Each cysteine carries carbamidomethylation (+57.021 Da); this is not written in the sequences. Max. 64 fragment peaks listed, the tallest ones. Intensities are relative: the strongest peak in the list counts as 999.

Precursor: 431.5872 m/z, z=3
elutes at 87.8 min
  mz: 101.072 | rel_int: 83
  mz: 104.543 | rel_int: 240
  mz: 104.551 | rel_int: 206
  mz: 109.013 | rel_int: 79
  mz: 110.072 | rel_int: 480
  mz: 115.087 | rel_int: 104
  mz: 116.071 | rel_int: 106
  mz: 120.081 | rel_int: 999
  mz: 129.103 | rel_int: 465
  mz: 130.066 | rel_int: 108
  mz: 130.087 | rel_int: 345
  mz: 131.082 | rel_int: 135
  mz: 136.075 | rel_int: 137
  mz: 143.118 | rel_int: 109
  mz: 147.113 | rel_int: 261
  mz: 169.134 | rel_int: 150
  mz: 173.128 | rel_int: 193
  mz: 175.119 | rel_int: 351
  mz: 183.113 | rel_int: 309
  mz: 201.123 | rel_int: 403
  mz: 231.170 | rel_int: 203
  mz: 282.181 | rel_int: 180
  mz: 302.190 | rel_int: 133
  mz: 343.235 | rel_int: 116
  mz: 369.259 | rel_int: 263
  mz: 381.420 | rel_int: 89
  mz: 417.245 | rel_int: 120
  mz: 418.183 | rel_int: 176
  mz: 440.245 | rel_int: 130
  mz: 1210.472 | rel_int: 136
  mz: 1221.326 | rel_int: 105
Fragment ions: 147.113 y1 +K; 343.235 y3 +PV; 369.259 b3 +RLV; 302.190 b5^2 +PH; 440.245 b7^2 +FE; 129.103 y1-18; 130.087 y1-17; 110.072 immonium H; 120.081 immonium F
Putative peptide: RLVPHFEAPVK (prob. 99%)
Chemical formula: C61H97N17O14
Intensity explained: 46%
Protein match: Glutamine synthetase (glnA, A0ABR4RK06)
Taxon: Bordetella bronchiseptica
Precursor neutral mass: 1291.740 Da
Order taken from the database: R1-V3, P4-H5, F6-E7, P9-V10

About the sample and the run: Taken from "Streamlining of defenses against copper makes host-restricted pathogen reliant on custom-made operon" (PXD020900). Sample from Bordetella bronchiseptica. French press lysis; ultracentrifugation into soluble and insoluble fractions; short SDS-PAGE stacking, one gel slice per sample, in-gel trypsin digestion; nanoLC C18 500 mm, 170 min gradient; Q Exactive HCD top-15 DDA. Recorded for this sample: material: cells; medium: Stainer-Scholte medium. enzyme=trypsin. Instrument = Q Exactive.